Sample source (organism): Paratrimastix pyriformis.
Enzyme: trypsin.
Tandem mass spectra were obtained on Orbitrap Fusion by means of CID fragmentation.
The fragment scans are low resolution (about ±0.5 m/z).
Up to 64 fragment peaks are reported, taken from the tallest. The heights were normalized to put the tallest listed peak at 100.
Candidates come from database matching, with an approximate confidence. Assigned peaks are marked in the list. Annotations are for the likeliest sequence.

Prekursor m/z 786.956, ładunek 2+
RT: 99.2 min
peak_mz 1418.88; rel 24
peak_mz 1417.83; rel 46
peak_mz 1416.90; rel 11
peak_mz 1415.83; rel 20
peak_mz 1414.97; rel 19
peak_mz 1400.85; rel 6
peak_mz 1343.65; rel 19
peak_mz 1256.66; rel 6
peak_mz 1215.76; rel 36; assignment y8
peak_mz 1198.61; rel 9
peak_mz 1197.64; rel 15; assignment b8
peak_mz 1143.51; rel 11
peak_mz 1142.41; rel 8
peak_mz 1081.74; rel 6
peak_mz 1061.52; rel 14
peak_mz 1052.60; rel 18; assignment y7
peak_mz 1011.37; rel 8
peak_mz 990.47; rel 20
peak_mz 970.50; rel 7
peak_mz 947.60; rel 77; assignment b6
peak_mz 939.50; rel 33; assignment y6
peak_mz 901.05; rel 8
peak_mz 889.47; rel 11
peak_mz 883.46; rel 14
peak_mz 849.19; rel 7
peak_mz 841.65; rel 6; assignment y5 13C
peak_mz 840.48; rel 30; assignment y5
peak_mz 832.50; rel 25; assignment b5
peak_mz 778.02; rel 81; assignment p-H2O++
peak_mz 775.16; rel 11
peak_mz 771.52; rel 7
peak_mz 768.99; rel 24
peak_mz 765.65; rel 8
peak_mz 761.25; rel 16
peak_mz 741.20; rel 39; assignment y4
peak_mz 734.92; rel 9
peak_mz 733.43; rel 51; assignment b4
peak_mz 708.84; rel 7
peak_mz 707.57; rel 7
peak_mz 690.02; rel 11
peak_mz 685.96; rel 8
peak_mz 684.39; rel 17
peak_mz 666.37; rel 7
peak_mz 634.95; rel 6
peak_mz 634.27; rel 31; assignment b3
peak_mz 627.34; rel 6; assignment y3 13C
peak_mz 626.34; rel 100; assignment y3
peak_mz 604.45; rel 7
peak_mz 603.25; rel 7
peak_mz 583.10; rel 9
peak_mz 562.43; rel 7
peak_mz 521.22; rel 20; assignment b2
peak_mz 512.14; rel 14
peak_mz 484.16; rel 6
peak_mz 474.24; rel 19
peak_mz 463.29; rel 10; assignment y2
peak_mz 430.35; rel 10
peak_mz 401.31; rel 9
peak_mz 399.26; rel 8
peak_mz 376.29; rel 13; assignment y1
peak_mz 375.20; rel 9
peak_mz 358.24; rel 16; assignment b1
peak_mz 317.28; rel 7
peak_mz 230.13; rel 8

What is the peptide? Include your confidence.
* (+229.16)-QYLVVDYSK(+229.16) 99%

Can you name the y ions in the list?
y1, y2, y3, y4, y5, y6, y7 and y8.

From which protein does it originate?
Phospholipase B-like (PAPYR_3662, A0ABQ8UPQ3), residues 334 to 342.

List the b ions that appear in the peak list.
b1, b2, b3, b4, b5, b6 and b8.